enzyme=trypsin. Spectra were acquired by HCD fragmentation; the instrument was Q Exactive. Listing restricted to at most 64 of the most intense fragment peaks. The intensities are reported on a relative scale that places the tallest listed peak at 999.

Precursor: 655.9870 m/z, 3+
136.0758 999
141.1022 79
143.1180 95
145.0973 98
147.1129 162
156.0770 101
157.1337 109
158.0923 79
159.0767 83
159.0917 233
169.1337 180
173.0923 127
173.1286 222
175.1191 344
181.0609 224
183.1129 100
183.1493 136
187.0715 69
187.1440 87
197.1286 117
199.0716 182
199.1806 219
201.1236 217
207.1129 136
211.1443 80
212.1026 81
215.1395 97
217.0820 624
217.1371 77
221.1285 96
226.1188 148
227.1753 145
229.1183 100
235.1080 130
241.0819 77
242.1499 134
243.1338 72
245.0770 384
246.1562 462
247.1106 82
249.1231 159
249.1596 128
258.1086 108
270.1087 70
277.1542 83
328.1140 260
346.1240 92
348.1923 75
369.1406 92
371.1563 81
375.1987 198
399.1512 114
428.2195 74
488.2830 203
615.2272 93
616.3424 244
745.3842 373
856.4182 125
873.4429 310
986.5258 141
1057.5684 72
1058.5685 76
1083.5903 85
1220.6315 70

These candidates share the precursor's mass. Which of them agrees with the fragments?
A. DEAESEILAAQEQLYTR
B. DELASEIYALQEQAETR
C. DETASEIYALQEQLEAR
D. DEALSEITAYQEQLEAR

C fits best. Tally of matched b and y ions: 2 for A, 2 for B, 12 for C and 8 for D.

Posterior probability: 0.99
Peak labels: {"Imm-Y": 136.0758, "internal-TA-CO": 145.0973, "y1-NH3": 158.0923, "internal-AS": 159.0767, "internal-TA": 173.0923, "y1": 175.1191, "internal-YA-CO": 207.1129, "internal-EI-CO": 215.1395, "a2": 217.0820, "internal-YA": 235.1080, "internal-LQ": 242.1499, "internal-EI": 243.1338, "b2": 245.0770, "y2": 246.1562, "internal-IY-CO": 249.1596, "internal-QE": 258.1086, "internal-IY": 277.1542, "b3-H2O": 328.1140, "b3": 346.1240, "internal-IYA": 348.1923, "y3": 375.1987, "b4-H2O": 399.1512, "y7-H2O++": 428.2195, "y4": 488.2830, "b6-H2O": 615.2272, "y5": 616.3424, "y6": 745.3842, "y7-NH3": 856.4182, "y7": 873.4429, "y8": 986.5258, "y9": 1057.5684, "y9 isotope": 1058.5685, "y10": 1220.6315}